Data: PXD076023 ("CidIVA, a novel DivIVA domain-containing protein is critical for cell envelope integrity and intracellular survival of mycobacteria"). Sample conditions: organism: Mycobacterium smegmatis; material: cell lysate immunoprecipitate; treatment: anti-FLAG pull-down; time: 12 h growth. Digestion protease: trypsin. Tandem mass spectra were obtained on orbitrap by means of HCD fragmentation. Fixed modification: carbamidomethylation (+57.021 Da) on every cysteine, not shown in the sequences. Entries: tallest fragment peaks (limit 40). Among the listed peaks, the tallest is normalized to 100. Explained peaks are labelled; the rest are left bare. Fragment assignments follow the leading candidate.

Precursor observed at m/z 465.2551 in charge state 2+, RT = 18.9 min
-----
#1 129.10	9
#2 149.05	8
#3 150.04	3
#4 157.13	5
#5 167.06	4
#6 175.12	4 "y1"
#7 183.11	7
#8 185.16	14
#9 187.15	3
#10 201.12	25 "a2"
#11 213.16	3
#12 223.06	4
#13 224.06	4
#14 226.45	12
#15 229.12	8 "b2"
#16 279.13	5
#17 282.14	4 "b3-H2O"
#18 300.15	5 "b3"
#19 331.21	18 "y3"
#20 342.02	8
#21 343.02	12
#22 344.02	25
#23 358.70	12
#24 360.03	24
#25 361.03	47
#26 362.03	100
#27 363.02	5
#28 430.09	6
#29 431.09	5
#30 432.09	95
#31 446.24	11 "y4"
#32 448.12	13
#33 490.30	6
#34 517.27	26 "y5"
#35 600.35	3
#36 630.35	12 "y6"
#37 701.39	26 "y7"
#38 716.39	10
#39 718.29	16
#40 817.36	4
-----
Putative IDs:
- EVALADGVR, high
Calculated monoisotopic mass: 928.4978 Da | Error: -2.3 ppm | Backbone bonds with an ion: 6 of 8 | Observed mass: 928.496 Da